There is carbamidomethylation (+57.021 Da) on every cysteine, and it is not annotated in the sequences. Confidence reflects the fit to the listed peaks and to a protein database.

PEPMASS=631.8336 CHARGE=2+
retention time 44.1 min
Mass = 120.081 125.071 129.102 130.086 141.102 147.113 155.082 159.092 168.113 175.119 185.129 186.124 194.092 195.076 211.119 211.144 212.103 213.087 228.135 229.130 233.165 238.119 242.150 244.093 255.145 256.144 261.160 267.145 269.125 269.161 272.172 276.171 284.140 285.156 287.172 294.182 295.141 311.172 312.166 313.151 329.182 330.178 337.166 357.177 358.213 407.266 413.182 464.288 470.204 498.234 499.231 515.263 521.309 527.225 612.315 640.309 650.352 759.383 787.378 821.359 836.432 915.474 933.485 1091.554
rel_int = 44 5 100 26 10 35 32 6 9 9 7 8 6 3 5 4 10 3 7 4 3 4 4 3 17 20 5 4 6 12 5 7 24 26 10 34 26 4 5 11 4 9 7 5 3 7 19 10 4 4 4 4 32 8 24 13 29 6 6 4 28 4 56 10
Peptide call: (carb)-KGTPWEGGLFK
P(correct): 99%
Calculated mass: 1261.6455 Da | Precursor mass error: +5.6 ppm | Bond coverage: 10 of 10 | Source protein: SUMO-conjugating enzyme UBC9 (UBE2I, P63279) | Species: Homo sapiens | Neutral mass: 1261.653 Da
Peak identities: y1 = 147.113, y2 = 294.182, y3 = 407.266, y4 = 464.288, y5 = 521.309, y5^2 = 261.160, y6 = 650.352, y7 = 836.432, y8 = 933.485, y10 = 1091.554, b2 = 229.130, b3 = 330.178, y1-H2O = 129.102, y1-NH3 = 130.086, y2-H2O = 276.171, y8-H2O = 915.474, b2-H2O = 211.119, b2-NH3 = 212.103, b3-H2O = 312.166, b3-NH3 = 313.151, GGL internal = 228.135, EGG internal = 244.093, PW-CO internal = 256.144, PW internal = 284.140, EGGL internal = 357.177, PWE internal = 413.182, PWEG internal = 470.204, PWEGG internal = 527.225, PWEGGL internal = 640.309, immonium F = 120.081, immonium W = 159.092

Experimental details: Taxon: Homo sapiens. Sample details: clinical group: histologically normal; time: adult; material: CD4+ T cells; extract: basic reversed-phase peptide fractionation; method: basic reversed-phase fractionation, LTQ Orbitrap Velos; fraction: 18. The protease here was trypsin. Fragment ions were generated by HCD.